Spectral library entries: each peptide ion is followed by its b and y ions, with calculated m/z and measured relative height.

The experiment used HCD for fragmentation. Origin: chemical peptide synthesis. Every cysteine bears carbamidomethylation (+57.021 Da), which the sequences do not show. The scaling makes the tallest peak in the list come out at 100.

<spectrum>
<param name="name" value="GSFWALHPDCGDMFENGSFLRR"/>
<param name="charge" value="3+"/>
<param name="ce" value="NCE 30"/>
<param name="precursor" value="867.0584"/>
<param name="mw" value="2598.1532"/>
<mass_to_charge>175.119 292.129 425.238 478.208 549.246 628.814 662.330 794.853 799.389 852.367 900.893 969.423 1025.965 1061.483 1154.523 1256.620</mass_to_charge>
<abundance>11 3 8 5 10 19 7 23 15 10 100 34 21 15 6 3</abundance>
<ann>"y1+" "b3+" "y7++" "b4+" "b5+" "y10++" "b6+" "y13++" "b7+" "y14++" "y15++" "y16++" "y17++" "y18++" "y19++" "y10+"</ann>
</spectrum>

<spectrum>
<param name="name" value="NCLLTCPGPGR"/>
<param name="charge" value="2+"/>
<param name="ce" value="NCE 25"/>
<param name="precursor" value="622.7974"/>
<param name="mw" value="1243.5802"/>
<mass_to_charge>275.081 329.193 388.165 483.267 501.249 565.776 602.297 744.346 762.327 857.430 970.514</mass_to_charge>
<abundance>69 3 75 63 23 9 26 100 3 80 68</abundance>
<ann>"b2+" "y3+" "b3+" "y5+" "b4+" "y10++" "b5+" "y7+" "b6+" "y8+" "y9+"</ann>
</spectrum>

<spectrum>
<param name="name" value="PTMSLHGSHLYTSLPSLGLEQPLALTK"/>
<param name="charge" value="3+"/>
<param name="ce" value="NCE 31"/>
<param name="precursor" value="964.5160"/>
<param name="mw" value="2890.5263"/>
<mass_to_charge>147.113 199.108 248.160 361.245 417.180 432.282 450.263 474.721 531.263 612.795 642.419 663.319 667.323 683.901 706.835 763.377 770.477 811.903 855.419 899.520 948.436 1012.604 1061.520 1061.536 1069.625 1182.709 1224.583 1269.741 1325.631 1366.794 1412.663 1525.747</mass_to_charge>
<abundance>10 13 14 14 3 12 4 34 48 36 59 32 13 40 38 20 11 8 9 25 22 13 21 21 57 12 12 13 7 100 8 17</abundance>
<ann>"y1+" "b2+" "y2+" "y3+" "b4+" "y4+" "y8++" "b9++" "b10++" "b11++" "y6+" "b12++" "b6+" "y13++" "b13++" "b14++" "y7+" "b15++" "b16++" "y8+" "b9+" "y9+" "b10+" "b20++" "y10+" "y11+" "b11+" "y12+" "b12+" "y13+" "b13+" "b14+"</ann>
</spectrum>

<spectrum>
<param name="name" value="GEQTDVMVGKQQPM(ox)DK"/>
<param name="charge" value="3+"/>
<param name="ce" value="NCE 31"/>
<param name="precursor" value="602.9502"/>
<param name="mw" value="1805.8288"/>
<mass_to_charge>147.113 187.071 262.140 315.130 381.676 409.175 416.178 445.724 474.234 506.228 523.769 589.289 634.286 638.823 696.336 746.860 762.345 810.890 890.440 947.461 1046.530 1177.570 1276.639</mass_to_charge>
<abundance>10 70 8 18 1 7 5 7 37 71 43 75 11 38 47 100 21 46 9 60 24 13 1</abundance>
<ann>"y1+" "b2+" "y2+" "b3+" "y6++" "y3+" "b4+" "y7++" "y8++" "y4+" "y9++" "y10++" "y5+" "y11++" "y12++" "y13++" "y6+" "y14++" "y7+" "y8+" "y9+" "y10+" "y11+"</ann>
</spectrum>

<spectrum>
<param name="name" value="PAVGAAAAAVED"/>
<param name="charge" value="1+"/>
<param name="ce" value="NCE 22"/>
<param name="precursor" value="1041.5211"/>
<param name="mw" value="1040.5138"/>
<mass_to_charge>169.097 268.166 325.187 396.224 467.261 504.230 538.298 575.267 609.336 646.304 680.373 717.341 774.363 779.441 873.431 908.484</mass_to_charge>
<abundance>1 3 2 7 22 1 34 2 53 5 83 1 6 100 4 49</abundance>
<ann>"b2+" "b3+" "b4+" "b5+" "b6+" "y5+" "b7+" "y6+" "b8+" "y7+" "b9+" "y8+" "y9+" "b10+" "y10+" "b11+"</ann>
</spectrum>

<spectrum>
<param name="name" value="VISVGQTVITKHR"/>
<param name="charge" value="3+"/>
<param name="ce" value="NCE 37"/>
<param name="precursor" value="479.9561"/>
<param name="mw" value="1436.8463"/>
<mass_to_charge>175.119 213.160 300.192 312.178 327.706 377.240 427.764 440.273 491.793 520.304 541.320 569.838 613.354 654.405 753.473 854.521 982.579 1039.601</mass_to_charge>
<abundance>47 34 5 32 3 3 14 18 3 40 72 11 26 100 58 94 10 66</abundance>
<ann>"y1+" "b2+" "b3+" "y2+" "y5++" "y6++" "y7++" "y3+" "y8++" "y9++" "y4+" "y10++" "y11++" "y5+" "y6+" "y7+" "y8+" "y9+"</ann>
</spectrum>

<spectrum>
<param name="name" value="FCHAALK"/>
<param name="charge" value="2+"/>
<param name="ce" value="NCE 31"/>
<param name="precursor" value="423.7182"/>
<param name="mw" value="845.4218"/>
<mass_to_charge>147.113 260.197 270.169 308.106 331.234 350.184 402.271 445.165 516.202 539.330 587.240 699.361 700.324</mass_to_charge>
<abundance>100 23 30 18 25 45 36 20 26 84 60 52 25</abundance>
<ann>"y1+" "y2+" "y5++" "b2+" "y3+" "y6++" "y4+" "b3+" "b4+" "y5+" "b5+" "y6+" "b6+"</ann>
</spectrum>